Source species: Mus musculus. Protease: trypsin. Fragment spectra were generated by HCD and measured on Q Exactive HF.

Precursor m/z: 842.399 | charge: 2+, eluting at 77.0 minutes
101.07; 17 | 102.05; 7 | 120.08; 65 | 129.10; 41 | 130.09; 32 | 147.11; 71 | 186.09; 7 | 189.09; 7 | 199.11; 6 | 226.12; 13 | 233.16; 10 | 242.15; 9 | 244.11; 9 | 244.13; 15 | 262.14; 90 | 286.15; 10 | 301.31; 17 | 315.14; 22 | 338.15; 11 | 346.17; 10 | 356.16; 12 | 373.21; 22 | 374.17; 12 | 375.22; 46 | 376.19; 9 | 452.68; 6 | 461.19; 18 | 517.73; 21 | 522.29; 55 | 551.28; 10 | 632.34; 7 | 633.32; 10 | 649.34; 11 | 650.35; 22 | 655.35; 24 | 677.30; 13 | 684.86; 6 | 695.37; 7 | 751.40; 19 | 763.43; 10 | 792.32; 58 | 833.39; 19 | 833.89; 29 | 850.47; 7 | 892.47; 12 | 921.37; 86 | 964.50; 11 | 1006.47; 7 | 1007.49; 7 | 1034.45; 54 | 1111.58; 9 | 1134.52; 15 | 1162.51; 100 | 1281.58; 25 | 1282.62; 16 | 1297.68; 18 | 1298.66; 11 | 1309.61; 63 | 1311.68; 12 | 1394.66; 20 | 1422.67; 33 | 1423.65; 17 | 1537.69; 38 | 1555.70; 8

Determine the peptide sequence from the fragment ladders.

The precursor m/z of 842.399 at charge 2+ translates to a neutral mass of 1682.783 Da.

The y series goes from the C-terminus, and its starting value is water plus a proton (19.018):
y1 147.11: +128.09 = K
y2 262.14: +115.03 = D
y3 375.22: +113.08 = L/I
y4 522.29: +147.07 = F
y5 650.35: +128.06 = Q
y6 763.43: +113.08 = L/I
y7 892.47: +129.04 = E
End of the y ladder to MH+: 791.32 = a gap (residues unknown)

For the b series, read from the N-terminus and start from a proton (1.007):
b2 286.15: +285.14 = possibly E + R, or V + W (order not shown)
b 677.30: +391.15 = a gap (residues unknown)
b 792.32: +115.02 = D
b 921.37: +129.05 = E
b 1034.45: +113.08 = L/I
b 1162.51: +128.06 = Q
b 1422.67: +260.16 = possibly F + L/I (order not shown)
b 1537.69: +115.02 = D
Last b ion to MH+ minus water: 128.09 = K

These singly charged ions give only part of the sequence: [285.14][391.15]DELQFLDK. Mass does not tell L from I, so L stands for either.

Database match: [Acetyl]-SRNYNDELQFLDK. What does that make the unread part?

[Acetyl]-SR accounts for the 285.14 gap (calc. 285.144).
NYN accounts for the 391.15 gap (calc. 391.149).
The peptide's calculated mass is 1682.790 Da.

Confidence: 99%
Ions assigned:
immonium Q 101.07
a1 102.05
immonium F 120.08
y1-18 129.10
y1-17 130.09
y1 147.11
LQ internal 242.15
y2-18 244.13
y2 262.14
b2 286.15
y3 375.22
FLD internal 376.19
b7-17^2+ 452.68
b7^2+ 461.19
b8^2+ 517.73
y4 522.29
y5-18 632.34
y5-17 633.32
y5 650.35
b5 677.30
y6 763.43
b6 792.32
prec-18^2+ 833.39
prec-17^2+ 833.89
y7 892.47
b7 921.37
b8 1034.45
a9 1134.52
b9 1162.51
a11 1394.66
b11 1422.67
b12 1537.69
Probable second peptide in the scan: STGGAPTFNVTVTMTAK, charge 2, m/z 841.93; its peaks: b2 189.09, b5 374.17, y5 551.28, y7 751.40, y8 850.47, y10 1111.58